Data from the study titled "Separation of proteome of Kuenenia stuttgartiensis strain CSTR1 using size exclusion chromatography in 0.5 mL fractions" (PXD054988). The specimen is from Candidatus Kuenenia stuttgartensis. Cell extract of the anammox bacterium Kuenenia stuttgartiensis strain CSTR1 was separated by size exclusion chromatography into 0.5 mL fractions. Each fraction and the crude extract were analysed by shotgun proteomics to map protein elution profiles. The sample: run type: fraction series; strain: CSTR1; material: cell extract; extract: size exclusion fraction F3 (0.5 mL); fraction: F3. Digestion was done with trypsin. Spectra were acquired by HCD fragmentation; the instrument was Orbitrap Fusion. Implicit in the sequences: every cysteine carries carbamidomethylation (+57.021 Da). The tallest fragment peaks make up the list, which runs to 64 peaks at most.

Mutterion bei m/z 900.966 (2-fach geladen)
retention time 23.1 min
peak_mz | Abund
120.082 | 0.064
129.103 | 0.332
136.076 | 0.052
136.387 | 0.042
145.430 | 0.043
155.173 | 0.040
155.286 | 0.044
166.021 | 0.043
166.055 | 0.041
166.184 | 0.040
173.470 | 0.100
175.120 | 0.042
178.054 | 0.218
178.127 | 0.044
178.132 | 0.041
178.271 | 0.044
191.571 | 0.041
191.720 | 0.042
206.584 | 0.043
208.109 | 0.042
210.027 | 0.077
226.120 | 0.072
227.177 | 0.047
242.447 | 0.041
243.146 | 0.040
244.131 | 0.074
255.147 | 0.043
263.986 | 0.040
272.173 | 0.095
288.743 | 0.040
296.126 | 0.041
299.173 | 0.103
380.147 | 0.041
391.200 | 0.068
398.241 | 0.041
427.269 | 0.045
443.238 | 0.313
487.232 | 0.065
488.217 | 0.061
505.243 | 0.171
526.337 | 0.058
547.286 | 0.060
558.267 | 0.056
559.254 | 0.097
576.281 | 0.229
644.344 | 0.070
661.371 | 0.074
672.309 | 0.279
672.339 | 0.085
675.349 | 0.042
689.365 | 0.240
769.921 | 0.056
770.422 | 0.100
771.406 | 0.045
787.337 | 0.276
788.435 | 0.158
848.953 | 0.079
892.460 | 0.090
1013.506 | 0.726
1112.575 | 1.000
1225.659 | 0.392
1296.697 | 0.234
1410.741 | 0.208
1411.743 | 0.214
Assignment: FDKNAIVIIDNDGNPR
Match probability: 99%
Close rivals: -
Elemental formula: C78H125N23O26
Matched intensity: 75%
Neutral mass: 1799.917 Da
Order taken from the database: F1-D2, G13-N14
Annotation:
  1112.575 y10
  1013.506 y9
  1225.659 y11
  443.238 y4
  672.309 y6
  787.337 y7
  689.365 b6
  1296.697 y12
  576.281 b5
  1411.743 y13 iso1
  1410.741 y13
  505.243 b4
  788.435 b7
  299.173 int NAI
  770.422 b7-H2O
  559.254 b5-NH3
  272.173 y2
  892.460 parent-NH3++
  672.339 b6-NH3
  244.131 int DK
  661.371 a6
  391.200 b3
  487.232 b4-H2O
  120.082 Imm-F
  488.217 b4-NH3
  769.921 y14++
  558.267 y5
  227.177 int II
  427.269 int KNAI
  771.406 b7-NH3
  255.147 y2-NH3
  175.120 y1
  398.241 int NAIV
  243.146 int KN